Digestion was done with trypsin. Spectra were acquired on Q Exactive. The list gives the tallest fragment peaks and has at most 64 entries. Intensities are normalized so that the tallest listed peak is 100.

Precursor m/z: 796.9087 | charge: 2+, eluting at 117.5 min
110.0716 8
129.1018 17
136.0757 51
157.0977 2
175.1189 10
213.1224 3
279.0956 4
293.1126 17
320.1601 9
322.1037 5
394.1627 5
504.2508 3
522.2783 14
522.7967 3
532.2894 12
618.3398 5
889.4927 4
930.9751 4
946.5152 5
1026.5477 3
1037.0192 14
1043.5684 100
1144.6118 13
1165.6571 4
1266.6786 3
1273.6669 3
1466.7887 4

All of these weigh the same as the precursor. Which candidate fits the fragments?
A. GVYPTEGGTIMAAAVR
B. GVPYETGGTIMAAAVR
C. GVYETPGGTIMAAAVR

C fits best. In terms of matched b and y ions, the counts are 7 for A, 5 for B and 9 for C.

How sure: confident
Marked peaks: 1043.5684 [y11] | 136.0757 [immonium Y] | 293.1126 [YE internal] | 129.1018 [a2] | 1144.6118 [y12] | 175.1189 [y1] | 320.1601 [b3] | 394.1627 [YET internal] | 946.5152 [y10] | 618.3398 [y6] | 889.4927 [y9] | 1026.5477 [y11-NH3] | 1273.6669 [y13] | 157.0977 [b2]